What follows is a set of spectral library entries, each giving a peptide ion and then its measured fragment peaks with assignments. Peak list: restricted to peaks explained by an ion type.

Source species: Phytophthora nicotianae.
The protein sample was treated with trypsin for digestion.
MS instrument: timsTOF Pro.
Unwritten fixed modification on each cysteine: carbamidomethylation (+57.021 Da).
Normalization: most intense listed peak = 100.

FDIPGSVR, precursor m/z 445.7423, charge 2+
263.105 5 b2
341.186 1 int(PGSV)
418.242 10 y4
497.287 4 y5-H2O
498.274 3 y5-NH3
515.296 100 y5
628.384 22 y6
743.410 18 y7
Reliability: firm, 99%

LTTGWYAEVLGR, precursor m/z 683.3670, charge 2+
298.175 6 b3-H2O
446.206 3 int(TTGW)
508.224 4 int(TGWY)
531.295 14 a5
559.293 8 b5
567.298 6 y10-H2O^2+
573.337 19 y5
644.375 62 y6
694.354 4 a6
704.339 1 b6-H2O
722.360 5 b6
765.394 1 a7
793.399 2 b7
807.438 100 y7
922.428 13 b8
976.480 1 y8-NH3
993.515 42 y8
1050.541 50 y9
1133.586 3 y10-H2O
1151.586 64 y10
1252.616 16 y11
Reliability: firm, 99%

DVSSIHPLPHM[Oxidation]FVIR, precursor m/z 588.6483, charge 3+
425.218 1 int(SSIH)
458.251 1 y7^2+
534.342 4 y4
617.376 2 y5-CH4SO
639.311 3 b6
681.384 1 y5
688.390 2 y11^2+
849.450 2 b8
851.495 2 y7-CH4SO
915.491 2 y7
1125.628 12 y9
1198.686 2 y10-CH4SO
1262.690 15 y10
1398.812 1 y12-CH4SO
1462.805 2 y12
1485.842 7 y13-CH4SO
1549.838 46 y13
1763.936 100 precursor
Reliability: firm, 99%